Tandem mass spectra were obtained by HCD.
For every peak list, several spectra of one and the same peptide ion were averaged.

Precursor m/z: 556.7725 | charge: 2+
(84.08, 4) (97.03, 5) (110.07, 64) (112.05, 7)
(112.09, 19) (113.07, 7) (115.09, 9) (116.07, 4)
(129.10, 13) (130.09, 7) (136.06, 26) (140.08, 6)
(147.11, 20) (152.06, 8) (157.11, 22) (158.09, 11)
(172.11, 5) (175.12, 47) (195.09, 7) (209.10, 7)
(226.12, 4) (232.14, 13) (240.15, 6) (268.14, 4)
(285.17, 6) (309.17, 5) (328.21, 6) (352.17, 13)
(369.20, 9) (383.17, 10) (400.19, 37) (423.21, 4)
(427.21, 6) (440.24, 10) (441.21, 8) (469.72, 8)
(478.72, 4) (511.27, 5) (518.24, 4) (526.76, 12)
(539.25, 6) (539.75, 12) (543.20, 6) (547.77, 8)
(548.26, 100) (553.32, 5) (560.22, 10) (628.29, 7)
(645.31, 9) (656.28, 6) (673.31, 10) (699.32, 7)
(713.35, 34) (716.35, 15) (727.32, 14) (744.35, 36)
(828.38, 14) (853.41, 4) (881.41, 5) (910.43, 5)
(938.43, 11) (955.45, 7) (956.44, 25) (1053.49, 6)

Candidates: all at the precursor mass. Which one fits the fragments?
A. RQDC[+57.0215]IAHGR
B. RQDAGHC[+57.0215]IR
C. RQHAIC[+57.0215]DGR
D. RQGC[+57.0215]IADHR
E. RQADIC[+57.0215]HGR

Answer: A

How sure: high
Marked peaks: 548.26 = precursor-NH3 2+, 110.07 = Imm-H, 175.12 = y1, 400.19 = b3, 744.35 = b6, 713.35 = y6, 956.44 = y8, 157.11 = y1-H2O, 112.09 = Imm-R-NH3, 716.35 = a6, 828.38 = y7, 727.32 = b6-NH3, 352.17 = y3-NH3, 232.14 = y2, 938.43 = b8, 158.09 = y1-NH3, 560.22 = b4, 673.31 = b5, 440.24 = y4, 383.17 = b3-NH3, 645.31 = a5, 369.20 = y3, 547.77 = precursor-H2O 2+, 441.21 = b7 2+, 469.72 = b8 2+, 209.10 = int. AH, 195.09 = int. HG, 543.20 = b4-NH3, 285.17 = b2, 656.28 = b5-NH3, 553.32 = y5, 881.41 = b7, 910.43 = a8, 853.41 = a7, 478.72 = y8 2+, 423.21 = y4-NH3, 268.14 = b2-NH3